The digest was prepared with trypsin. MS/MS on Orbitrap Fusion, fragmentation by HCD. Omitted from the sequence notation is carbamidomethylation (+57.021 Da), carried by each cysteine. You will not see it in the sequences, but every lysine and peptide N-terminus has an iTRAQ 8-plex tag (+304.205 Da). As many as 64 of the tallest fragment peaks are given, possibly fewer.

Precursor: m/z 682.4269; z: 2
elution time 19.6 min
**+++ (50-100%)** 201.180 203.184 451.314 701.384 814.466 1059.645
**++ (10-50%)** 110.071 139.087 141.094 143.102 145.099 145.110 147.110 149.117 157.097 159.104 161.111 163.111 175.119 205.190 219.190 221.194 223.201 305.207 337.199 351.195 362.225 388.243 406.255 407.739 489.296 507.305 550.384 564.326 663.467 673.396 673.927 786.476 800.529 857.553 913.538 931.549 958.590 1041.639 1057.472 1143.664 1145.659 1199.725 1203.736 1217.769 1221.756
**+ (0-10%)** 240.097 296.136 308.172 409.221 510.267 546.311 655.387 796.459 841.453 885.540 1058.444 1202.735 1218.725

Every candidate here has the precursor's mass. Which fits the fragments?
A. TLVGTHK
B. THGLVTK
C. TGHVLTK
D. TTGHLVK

D, that is, TTGHLVK.

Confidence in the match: confident
Matched peaks: 451.314 y1 +K | 550.384 y2 +V | 663.467 y3 +L | 800.529 y4 +H | 857.553 y5 +G | 958.590 y6 +T | 406.255 b1 +T | 507.305 b2 +T | 564.326 b3 +G | 701.384 b4 +H | 351.195 b4^2 | 814.466 b5 +L | 407.739 b5^2 | 913.538 b6 +V | 489.296 b2-H2O | 546.311 b3-H2O | 796.459 b5-H2O | 786.476 a5 | 885.540 a6 | 296.136 TGH internal | 308.172 GHL internal | 110.071 immonium H